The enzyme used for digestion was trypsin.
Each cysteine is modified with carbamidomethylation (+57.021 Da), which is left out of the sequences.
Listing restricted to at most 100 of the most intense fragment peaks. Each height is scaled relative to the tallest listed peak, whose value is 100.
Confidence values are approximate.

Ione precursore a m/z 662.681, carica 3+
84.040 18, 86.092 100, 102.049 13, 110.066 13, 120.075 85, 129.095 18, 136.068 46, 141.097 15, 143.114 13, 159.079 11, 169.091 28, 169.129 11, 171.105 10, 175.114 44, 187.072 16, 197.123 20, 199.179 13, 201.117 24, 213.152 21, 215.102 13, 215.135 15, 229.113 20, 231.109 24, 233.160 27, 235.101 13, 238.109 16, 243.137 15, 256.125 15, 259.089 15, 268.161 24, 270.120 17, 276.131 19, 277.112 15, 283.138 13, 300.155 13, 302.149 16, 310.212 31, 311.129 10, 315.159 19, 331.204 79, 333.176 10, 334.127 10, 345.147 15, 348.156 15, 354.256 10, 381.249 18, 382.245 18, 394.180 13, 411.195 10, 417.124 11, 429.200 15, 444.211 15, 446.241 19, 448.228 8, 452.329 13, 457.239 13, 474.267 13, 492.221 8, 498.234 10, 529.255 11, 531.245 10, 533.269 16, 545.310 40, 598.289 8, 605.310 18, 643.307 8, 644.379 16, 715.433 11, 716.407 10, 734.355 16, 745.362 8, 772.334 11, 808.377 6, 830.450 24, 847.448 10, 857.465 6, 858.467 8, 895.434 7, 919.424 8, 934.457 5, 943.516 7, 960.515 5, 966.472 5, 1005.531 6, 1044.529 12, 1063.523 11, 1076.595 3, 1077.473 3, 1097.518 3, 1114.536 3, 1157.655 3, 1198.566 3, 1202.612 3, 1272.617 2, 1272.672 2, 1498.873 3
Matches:
1) APVIVFDDADIDAVVDGVR (99%)
Mods: none
Elemental formula: C88H140N22O30
Calculated mass: 1985.0106 Da
Bonds covered: 12 of 18
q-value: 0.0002
Observed mass: 1985.021 Da
Stretches of unproven order: A1-P2, V5-D8, A9-D10, G17-V18
Explained peaks: y3 (331.204), y1 (175.114), y5 (545.310), int(PVI) (310.212), b2 (169.091), b3 (268.161), y8 (830.450), y4 (446.241), b4 (381.249), y6 (644.379), y4-NH3 (429.200), a2 (141.097), y4-NH3++ (215.102), int(ADI) (300.155), y7 (715.433), int(DDAD) (417.124), y14-NH3++ (745.362), y9 (943.516), b8 (857.465)
Likely also present: ILEIEGIANTSLEMVAER, charge 3, m/z 663.35; its peaks: y4 (474.267), y5 (605.310), y6 (734.355), y7 (847.448)